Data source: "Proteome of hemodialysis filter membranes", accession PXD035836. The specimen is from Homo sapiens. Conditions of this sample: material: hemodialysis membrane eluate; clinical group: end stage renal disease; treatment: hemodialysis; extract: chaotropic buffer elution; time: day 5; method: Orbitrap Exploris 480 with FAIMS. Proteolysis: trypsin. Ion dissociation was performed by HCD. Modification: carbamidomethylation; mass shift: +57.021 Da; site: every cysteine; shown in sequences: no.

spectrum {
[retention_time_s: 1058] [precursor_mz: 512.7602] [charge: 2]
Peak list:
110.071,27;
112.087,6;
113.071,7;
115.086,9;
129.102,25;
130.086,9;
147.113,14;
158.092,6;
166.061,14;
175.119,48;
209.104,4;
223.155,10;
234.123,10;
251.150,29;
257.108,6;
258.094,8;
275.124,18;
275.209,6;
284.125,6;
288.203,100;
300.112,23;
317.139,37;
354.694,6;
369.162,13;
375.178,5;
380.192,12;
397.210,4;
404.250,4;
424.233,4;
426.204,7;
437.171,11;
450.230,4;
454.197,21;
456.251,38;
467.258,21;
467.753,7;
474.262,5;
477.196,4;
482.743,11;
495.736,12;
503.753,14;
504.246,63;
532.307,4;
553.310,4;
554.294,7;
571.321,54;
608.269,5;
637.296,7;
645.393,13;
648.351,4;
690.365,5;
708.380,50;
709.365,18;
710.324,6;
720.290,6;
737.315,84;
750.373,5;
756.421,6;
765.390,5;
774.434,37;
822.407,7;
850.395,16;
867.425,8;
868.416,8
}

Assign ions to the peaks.
175.119: y1+, 288.203: y2+, 571.321: y5+, 708.380: y6+, 354.694: y6++, 317.139: b2+, 454.197: b3+, 608.269: b5+, 737.315: b6+, 369.162: b6++, 850.395: b7+, 158.092: y1-NH3+, 553.310: y5-H2O+, 554.294: y5-NH3+, 690.365: y6-H2O+, 424.233: y7-NH3++, 300.112: b2-NH3+, 437.171: b3-NH3+, 720.290: b6-NH3+, 426.204: a3+, 822.407: a7+, 503.753: precursor-H2O++, 504.246: precursor-NH3++, 284.125: internal PGE, 397.210: internal PGEL, 110.071: imm(H), 112.087: imm(R-NH3)

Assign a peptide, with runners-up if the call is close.
CRHPGELR (high)

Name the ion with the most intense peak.
The annotation at m/z 288.203 is y2+, which stands for the last 2 residues (LR), charge 1+.

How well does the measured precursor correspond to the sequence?
That is an error of +2.5 ppm, since the calculated m/z is 512.7589.

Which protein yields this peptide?
C4b-binding protein alpha chain (C4BPA, P04003), residues 113 to 120.

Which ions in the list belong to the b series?
b2, b3, b5, b6 and b7.